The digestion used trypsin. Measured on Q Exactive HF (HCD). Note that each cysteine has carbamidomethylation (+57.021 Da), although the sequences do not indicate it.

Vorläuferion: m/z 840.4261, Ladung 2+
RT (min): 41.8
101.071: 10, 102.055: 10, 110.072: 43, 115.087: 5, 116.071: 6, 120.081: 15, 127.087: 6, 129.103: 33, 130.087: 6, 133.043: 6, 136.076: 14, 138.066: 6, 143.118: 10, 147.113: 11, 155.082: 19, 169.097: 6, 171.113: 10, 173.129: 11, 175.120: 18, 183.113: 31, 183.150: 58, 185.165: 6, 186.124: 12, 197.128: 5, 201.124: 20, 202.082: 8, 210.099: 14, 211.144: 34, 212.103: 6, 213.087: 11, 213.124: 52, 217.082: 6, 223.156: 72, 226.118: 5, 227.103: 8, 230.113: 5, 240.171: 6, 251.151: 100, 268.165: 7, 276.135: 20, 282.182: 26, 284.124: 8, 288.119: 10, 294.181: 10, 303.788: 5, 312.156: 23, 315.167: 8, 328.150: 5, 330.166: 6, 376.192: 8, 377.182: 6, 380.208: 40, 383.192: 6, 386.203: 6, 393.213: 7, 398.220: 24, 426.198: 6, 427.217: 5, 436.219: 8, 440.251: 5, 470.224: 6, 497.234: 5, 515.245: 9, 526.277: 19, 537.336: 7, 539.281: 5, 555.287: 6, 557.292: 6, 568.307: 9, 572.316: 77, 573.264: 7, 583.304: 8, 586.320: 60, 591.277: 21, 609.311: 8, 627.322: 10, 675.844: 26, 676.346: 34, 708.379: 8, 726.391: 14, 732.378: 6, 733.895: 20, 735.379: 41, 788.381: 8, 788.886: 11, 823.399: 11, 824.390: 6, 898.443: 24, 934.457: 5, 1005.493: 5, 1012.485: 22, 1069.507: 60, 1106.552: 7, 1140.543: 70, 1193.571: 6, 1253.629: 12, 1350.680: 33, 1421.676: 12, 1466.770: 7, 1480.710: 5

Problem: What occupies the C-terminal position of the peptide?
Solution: R = arginine.

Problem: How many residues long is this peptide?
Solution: 15 amino acid residues.

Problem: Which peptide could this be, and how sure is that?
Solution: VTEPIAGNYYPVNSR
Estimated confidence: 99%
Not ruled out: n/a

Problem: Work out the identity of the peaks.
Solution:
572.316,y5
1140.543,y10
1069.507,y9
735.379,y6
676.346,y12(2+) isotope
1350.680,y12
183.113,b2-18
282.182,internal PIA
675.844,y12(2+)
898.443,y7
312.156,b3-18
1012.485,y8
201.124,b2
175.120,y1
136.076,imm. Y
1253.629,y11
173.129,a2
102.055,imm. E
627.322,y11(2+)
376.192,y3
330.166,b3
555.287,y5-17
427.217,b4
328.150,internal TEP

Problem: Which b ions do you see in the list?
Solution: b2, b3 and b4.

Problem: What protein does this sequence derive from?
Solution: Alpha-mannosidase (LOC116289045, A0A6P8HGV7, Actinia tenebrosa), residues 754 to 768.

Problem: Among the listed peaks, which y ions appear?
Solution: y1, y3, y5, y6, y7, y8, y9, y10, y11 and y12.